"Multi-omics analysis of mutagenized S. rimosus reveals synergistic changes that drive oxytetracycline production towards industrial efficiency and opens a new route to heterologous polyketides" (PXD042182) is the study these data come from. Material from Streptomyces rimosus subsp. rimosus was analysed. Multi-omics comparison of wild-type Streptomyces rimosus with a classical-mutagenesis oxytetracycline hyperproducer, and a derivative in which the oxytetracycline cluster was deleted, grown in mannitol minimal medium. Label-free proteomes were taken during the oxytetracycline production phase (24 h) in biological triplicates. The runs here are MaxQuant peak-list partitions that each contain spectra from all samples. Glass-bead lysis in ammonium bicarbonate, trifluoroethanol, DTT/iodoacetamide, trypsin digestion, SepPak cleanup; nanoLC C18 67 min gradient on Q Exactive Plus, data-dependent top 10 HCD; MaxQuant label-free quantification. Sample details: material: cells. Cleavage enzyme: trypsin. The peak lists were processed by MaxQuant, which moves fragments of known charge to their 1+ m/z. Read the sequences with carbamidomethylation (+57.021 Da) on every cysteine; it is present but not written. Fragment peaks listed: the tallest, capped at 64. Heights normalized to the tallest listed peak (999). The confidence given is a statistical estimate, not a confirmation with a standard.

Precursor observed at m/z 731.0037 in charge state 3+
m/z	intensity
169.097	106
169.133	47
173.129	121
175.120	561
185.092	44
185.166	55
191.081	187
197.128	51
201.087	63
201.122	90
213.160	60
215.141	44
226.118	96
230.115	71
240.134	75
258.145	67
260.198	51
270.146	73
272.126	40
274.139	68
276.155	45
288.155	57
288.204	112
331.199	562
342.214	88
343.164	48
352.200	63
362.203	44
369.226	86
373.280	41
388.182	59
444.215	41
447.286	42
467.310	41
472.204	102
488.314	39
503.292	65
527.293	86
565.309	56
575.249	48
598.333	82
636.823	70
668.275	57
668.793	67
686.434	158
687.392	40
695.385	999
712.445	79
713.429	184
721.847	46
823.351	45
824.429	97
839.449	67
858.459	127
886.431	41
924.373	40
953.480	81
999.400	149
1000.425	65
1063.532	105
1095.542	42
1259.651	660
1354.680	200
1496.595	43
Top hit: TATGHDEETGPAAEEPASAPPR
ID confidence: 90%
Mods: none; Elemental formula: C90H139N27O37; Precursor error: +3.1 ppm; Matched intensity: 38%; Backbone bonds with an ion: 10 of 21; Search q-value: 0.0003; From protein: Sortase family protein (SRIMR7_19835, A0ABY3Z2P8); Residues: 2-23; Organism: Streptomyces rimosus; Observed mass: 2189.989 Da
Peak annotations:
169.097	106	?
169.133	47	?
173.129	121	?
175.120	561	y_1
185.092	44	?
185.166	55	?
191.081	187	?
197.128	51	?
201.087	63	?
201.122	90	?
213.160	60	?
215.141	44	?
226.118	96	internal GPA
230.115	71	internal ATG
240.134	75	internal PAA
258.145	67	?
260.198	51	?
270.146	73	?
272.126	40	internal AAE
274.139	68	b_3
276.155	45	?
288.155	57	?
288.204	112	?
331.199	562	?
342.214	88	?
343.164	48	?
352.200	63	y_3-NH3
362.203	44	?
369.226	86	y_3
373.280	41	?
388.182	59	?
444.215	41	?
447.286	42	?
467.310	41	?
472.204	102	?
488.314	39	?
503.292	65	?
527.293	86	y_5
565.309	56	?
575.249	48	b_12-H2O^2
598.333	82	y_6
636.823	70	?
668.275	57	?
668.793	67	?
686.434	158	?
687.392	40	?
695.385	999	y_7
712.445	79	?
713.429	184	?
721.847	46	?
823.351	45	?
824.429	97	y_8
839.449	67	?
858.459	127	?
886.431	41	?
924.373	40	b_9-H2O
953.480	81	y_9
999.400	149	b_10
1000.425	65	?
1063.532	105	?
1095.542	42	y_11
1259.651	660	?
1354.680	200	?
1496.595	43	b_15